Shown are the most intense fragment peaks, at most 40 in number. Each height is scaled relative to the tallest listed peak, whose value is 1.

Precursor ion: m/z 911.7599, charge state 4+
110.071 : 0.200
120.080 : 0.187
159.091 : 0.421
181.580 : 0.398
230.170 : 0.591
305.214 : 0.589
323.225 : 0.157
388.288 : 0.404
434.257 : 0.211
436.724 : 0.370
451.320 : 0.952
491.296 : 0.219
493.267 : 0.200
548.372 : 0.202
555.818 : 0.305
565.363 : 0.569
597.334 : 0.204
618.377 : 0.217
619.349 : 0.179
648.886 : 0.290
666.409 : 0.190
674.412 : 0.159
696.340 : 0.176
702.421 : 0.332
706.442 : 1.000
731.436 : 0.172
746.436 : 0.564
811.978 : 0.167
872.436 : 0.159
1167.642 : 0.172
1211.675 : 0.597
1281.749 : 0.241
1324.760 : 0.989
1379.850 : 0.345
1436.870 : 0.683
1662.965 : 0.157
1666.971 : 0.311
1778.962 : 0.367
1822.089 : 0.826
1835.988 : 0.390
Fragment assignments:
mz,ion
159.09,imm W
305.21,whole tag
451.32,y1
491.30,b3++
555.82,b4++
597.33,b5-H2O++
674.41,PGSK[TMTpro] internal
706.44,y4
811.98,y10++
1211.68,b5
1324.76,b6
1379.85,y8
1436.87,y9
1778.96,b10
1835.99,b11
Match: [TMTpro]-DK[TMTpro]EETLPLEDGWWGPGSK[TMTpro]PSAK[TMTpro] (prob. 0.99)
Modifications: a TMTpro tag on the N-terminus, a TMTpro tag on K2, a TMTpro tag on K18 and a TMTpro tag on K22 | Chemical formula: C141[13C]28H263N31[15N]8O48 | Bond coverage: 11 of 21 | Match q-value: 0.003 | Protein's organism: Mus musculus | Neutral mass: 3643.010 Da | Order not fixed by the main ion series: D1-E3, P7-D10, P15-K18, P19-A21

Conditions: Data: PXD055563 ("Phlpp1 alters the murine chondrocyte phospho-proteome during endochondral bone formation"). Source species: Mus musculus. Experimental condition: material: chondrocytes; extract: total protein (unenriched); fraction: 06. Protein digestion was performed with trypsin. The mass spectrometer was Orbitrap Fusion Lumos.